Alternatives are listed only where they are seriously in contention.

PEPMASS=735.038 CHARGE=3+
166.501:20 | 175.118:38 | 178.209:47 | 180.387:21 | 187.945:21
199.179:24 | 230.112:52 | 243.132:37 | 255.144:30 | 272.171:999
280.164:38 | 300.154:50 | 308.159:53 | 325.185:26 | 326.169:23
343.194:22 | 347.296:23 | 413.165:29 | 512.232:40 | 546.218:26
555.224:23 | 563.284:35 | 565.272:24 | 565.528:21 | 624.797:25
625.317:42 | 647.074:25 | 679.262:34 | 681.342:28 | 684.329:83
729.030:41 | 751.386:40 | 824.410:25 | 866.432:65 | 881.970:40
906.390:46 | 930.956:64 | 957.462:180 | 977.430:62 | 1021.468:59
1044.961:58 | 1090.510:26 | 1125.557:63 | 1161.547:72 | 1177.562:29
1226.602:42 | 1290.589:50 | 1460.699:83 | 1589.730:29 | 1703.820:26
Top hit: QTLEGLEAIAGVAHEPEADPR - 0.99
Mods: none
Calculated monoisotopic mass: 2202.0917 Da
Matched intensity: 66%
Protein: KANL3/Tex30 alpha/beta hydrolase-like domain-containing protein (MSMEI_0805, I7F6R1)
Location: 7-27
Residues whose order the peaks leave open: Q1-T2, G5-A8, G11-V12, A13-E15, P16-D19
Peak identities: {"175.12": "y1", "230.11": "b2", "243.13": "int(LE)", "255.14": "y2-NH3", "272.17": "y2", "300.15": "int(LEG)", "325.19": "b3-H2O", "326.17": "b3-NH3", "343.19": "b3", "413.17": "int(PEAD)", "512.23": "b5-NH3", "624.80": "y12 2+", "625.32": "b6-NH3", "681.34": "y13 2+", "684.33": "y6", "729.03": "precursor-H2O 3+", "751.39": "b15-H2O 2+", "824.41": "b8-H2O", "866.43": "y17 2+", "930.96": "y18 2+", "957.46": "b19-H2O 2+", "1021.47": "y9", "1177.56": "y11"}

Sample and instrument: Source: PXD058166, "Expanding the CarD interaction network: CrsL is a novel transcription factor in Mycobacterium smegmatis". The sample derives from Mycolicibacterium smegmatis. Sample conditions: material: cells; genotype: CarD-FLAG; treatment: anhydrotetracycline induction; dose: 1 ng/mL anhydrotetracycline; time: stationary phase (24 h); medium: Middlebrook 7H9 with 0.2% glycerol and 0.05% Tween 80; extract: anti-FLAG immunoprecipitation eluate. Digestion protease: trypsin. Instrument and fragmentation method: Orbitrap Fusion Lumos, HCD.